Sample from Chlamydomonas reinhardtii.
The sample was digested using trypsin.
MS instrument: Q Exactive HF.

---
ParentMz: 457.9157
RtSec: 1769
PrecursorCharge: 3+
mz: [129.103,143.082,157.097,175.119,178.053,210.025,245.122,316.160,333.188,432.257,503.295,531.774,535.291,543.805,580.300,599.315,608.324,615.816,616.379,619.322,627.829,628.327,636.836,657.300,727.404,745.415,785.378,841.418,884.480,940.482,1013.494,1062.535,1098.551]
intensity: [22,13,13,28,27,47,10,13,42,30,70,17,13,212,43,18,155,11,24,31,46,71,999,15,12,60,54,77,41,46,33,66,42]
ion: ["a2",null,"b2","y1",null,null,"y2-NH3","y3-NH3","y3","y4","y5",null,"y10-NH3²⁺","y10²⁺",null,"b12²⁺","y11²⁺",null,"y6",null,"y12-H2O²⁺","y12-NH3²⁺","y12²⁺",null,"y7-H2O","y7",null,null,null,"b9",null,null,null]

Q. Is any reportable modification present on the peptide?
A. No, nothing to report.

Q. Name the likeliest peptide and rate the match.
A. VGEGQRELAVASR
Assignment confidence: 99%
Other candidates: nothing close

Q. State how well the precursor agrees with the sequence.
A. Calculation gives m/z 457.9162, hence an error of -1.0 ppm.

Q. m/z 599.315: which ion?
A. The annotation at m/z 599.315 is b12²⁺, which stands for the first 12 residues (VGEGQRELAVAS), charge 2+.

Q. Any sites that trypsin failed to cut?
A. 1 (after R6).

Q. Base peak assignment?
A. The ion y12²⁺ gives the peak at m/z 636.836; it corresponds to the last 12 residues (GEGQRELAVASR), charge 2+.